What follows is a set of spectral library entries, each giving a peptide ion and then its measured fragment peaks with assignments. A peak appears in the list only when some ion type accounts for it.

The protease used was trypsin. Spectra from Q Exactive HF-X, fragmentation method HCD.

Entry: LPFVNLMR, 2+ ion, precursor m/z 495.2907
BEGIN PEAKS
120.0825, 18 F immonium
175.1211, 11 y(1)
183.1517, 24 a(2)
211.1467, 18 b(2)
214.1213, 1 internal VN
217.1364, 41 internal PF-CO
219.1520, 8 internal FV-CO
228.1353, 1 internal NL
245.1315, 31 internal PF
247.1471, 2 internal FV
306.1635, 5 y(2)
327.2048, 1 internal VNL
344.2014, 6 internal PFV
358.2160, 4 b(3)
361.1896, 3 internal FVN
390.2187, 2 y(6)++
419.2485, 6 y(3)
430.2328, 3 y(7)-NH3++
438.7470, 100 y(7)++
458.2473, 2 internal PFVN
474.2754, 2 internal FVNL
486.2792, 2 precursor-H2O++
516.2647, 2 y(4)-NH3
533.2930, 40 y(4)
571.3339, 2 b(5)
615.3384, 2 y(5)-NH3
632.3624, 76 y(5)
762.4024, 2 y(6)-NH3
779.4324, 97 y(6)
876.4874, 36 y(7)
END PEAKS
Est. probability: 99%

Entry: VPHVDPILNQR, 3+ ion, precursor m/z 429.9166
BEGIN PEAKS
101.0728, 5 Q immonium
110.0729, 11 H immonium
169.1355, 12 a(2)
175.1218, 14 y(1)
197.1309, 11 b(2)
274.6491, 9 b(5)++
303.1821, 8 y(2)
316.1841, 5 b(3)-H2O
334.1931, 9 b(3)
417.2256, 49 y(3)
513.2819, 5 y(4)-NH3
530.3123, 100 y(4)
548.2898, 24 b(5)
645.3433, 23 b(6)
730.4347, 4 a(7)
740.4545, 5 y(6)
758.4297, 12 b(7)
END PEAKS
Est. probability: 99%

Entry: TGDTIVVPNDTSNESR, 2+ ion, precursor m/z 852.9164
BEGIN PEAKS
159.0781, 2 b(2)
175.1214, 3 y(1)
187.1462, 3 internal TI-CO
197.1303, 2 internal VP
213.1620, 1 internal IV
215.1418, 6 internal TI
217.0846, 2 internal DT
256.0952, 1 b(3)-H2O
262.1542, 3 y(2)
274.1065, 8 b(3)
296.2005, 2 internal VVP
314.2115, 5 internal TIV
357.1446, 14 b(4)-H2O
375.1552, 14 b(4)
387.1911, 2 internal GDTI
413.2811, 2 internal TIVV
460.2450, 10 a(5)
470.2307, 16 b(5)-H2O
488.2411, 13 b(5)
510.2275, 3 y(9)++
559.3153, 5 a(6)
559.7583, 1 y(10)++
569.3007, 14 b(6)-H2O
587.3111, 18 b(6)
592.2703, 1 y(5)
609.2927, 3 y(11)++
658.3849, 2 a(7)
668.3707, 7 b(7)-H2O
686.3822, 6 b(7)
693.3249, 8 y(6)
808.3501, 1 y(7)
922.3968, 2 y(8)
1001.4386, 2 y(9)-H2O
1019.4510, 100 y(9)
1118.5211, 31 y(10)
1217.5890, 26 y(11)
1330.6700, 2 y(12)
END PEAKS
Est. probability: 99%